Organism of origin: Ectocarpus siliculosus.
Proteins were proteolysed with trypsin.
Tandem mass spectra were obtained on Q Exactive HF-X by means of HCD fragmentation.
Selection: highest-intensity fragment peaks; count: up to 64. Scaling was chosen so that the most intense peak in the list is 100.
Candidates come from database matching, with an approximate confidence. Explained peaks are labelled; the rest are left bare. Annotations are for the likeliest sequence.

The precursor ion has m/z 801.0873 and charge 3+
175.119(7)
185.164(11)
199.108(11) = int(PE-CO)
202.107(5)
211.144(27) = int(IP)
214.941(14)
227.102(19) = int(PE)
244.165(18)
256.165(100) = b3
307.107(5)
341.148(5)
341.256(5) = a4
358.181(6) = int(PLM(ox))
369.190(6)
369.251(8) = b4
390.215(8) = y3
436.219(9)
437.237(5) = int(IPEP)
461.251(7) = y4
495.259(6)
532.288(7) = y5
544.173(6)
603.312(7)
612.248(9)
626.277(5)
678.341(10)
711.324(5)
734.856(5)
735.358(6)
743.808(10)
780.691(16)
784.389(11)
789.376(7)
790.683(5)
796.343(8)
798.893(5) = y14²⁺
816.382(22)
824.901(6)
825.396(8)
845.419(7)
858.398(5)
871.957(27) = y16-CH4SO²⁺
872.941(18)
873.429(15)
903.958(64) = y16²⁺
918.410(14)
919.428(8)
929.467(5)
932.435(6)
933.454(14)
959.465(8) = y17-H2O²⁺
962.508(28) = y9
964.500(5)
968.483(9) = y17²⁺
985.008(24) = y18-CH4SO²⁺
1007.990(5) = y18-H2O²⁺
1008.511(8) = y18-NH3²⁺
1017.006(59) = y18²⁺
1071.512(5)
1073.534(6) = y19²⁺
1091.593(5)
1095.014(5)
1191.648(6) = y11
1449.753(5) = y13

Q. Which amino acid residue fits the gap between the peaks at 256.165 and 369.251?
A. For a gap of 113.086, the match is leucine or isoleucine (L/I), with residue mass 113.084.

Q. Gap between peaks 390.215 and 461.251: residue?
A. A gap of 71.036 fits alanine (A), residue mass 71.037.

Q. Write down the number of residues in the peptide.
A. It contains 22 residues.

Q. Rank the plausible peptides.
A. GVVIPEPLM(ox)EETKPFSVAAGWK
Est. probability: 99%

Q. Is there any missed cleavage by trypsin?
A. Zero.

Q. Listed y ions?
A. y3, y4, y5, y9, y11, y13, y14, y16, y17, y18 and y19.

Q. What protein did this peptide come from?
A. Uncharacterized protein (Esi_0019_0152, D8LHB2), residues 382 to 403.

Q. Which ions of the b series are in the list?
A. b3 and b4.